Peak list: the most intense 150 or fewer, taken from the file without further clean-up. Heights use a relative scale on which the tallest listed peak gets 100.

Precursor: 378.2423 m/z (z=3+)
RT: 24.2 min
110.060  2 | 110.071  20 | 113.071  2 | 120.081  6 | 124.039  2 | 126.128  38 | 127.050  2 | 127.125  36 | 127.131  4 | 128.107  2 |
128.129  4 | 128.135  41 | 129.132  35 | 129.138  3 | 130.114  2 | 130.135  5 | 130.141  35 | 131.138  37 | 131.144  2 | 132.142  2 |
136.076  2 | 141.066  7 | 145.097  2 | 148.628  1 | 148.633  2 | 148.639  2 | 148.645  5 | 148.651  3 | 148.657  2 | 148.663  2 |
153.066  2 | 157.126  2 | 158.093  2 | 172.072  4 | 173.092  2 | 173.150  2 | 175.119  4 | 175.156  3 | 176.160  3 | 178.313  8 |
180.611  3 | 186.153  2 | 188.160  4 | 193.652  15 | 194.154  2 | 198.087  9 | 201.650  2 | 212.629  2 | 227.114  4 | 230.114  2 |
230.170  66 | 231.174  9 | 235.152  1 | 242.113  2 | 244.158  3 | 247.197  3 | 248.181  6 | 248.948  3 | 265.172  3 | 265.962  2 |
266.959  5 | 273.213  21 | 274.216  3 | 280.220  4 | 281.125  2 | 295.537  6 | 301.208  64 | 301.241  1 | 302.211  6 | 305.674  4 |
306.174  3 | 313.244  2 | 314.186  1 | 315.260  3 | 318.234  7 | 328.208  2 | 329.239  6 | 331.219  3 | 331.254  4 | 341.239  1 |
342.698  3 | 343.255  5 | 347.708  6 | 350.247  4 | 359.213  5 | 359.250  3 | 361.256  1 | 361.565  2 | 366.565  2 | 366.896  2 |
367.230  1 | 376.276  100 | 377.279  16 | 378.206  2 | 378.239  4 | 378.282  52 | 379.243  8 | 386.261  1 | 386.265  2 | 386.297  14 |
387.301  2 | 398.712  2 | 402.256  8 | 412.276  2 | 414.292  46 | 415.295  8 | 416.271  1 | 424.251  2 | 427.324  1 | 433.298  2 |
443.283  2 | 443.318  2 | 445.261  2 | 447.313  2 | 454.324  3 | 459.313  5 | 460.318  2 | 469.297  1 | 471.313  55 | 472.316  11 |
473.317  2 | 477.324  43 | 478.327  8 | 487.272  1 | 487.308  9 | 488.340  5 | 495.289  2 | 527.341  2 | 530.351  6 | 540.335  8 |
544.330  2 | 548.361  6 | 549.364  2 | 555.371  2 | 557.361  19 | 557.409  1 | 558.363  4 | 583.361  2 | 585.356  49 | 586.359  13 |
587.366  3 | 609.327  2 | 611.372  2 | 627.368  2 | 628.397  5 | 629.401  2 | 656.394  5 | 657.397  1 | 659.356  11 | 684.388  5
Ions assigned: 376.276 = y1 | 477.324 = y2 | 548.361 = y3 | 301.208 = b1 | 414.292 = b2 | 471.313 = b3 | 585.356 = b4 | 656.394 = b5 | 359.250 = y1-NH3 | 459.313 = y2-H2O | 530.351 = y3-H2O | 273.213 = a1 | 386.297 = a2 | 443.318 = a3 | 557.361 = a4 | 628.397 = a5 | 378.239 = parent+++ | 145.097 = int(AT-CO) | 172.072 = int(GN) | 173.092 = int(AT) | 230.170 = whole tag | 126.128 = reporter | 127.125 = reporter | 127.131 = reporter | 128.129 = reporter | 128.135 = reporter | 129.132 = reporter | 129.138 = reporter | 130.135 = reporter | 130.141 = reporter | 131.138 = reporter | 131.144 = reporter | 132.142 = reporter M+1 | 231.174 = whole tag M+1 | 274.216 = a1 M+1 | 302.211 = b1 M+1 | 377.279 = y1 M+1 | 387.301 = a2 M+1 | 415.295 = b2 M+1 | 460.318 = y2-H2O M+1 | 472.316 = b3 M+1 | 473.317 = b3 M+2 | 478.327 = y2 M+1 | 549.364 = y3 M+1 | 558.363 = a4 M+1 | 586.359 = b4 M+1 | 587.366 = b4 M+2 | 629.401 = a5 M+1 | 657.397 = b5 M+1
Top hit: [TMT6plex]-AIGNATK[TMT6plex]
Confidence in the match: 0.98
Elemental formula: C44[13C]8H91N11[15N]2O14

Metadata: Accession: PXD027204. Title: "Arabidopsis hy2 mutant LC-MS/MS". Sample: Arabidopsis thaliana. Experimental condition: strain: Col-4; material: seedlings; genotype: wild type; medium: half-strength Murashige and Skoog, 1% sucrose, agar; fraction: 5. The protease here was trypsin. Instrument used: Orbitrap Fusion Lumos. Fragmentation used: HCD.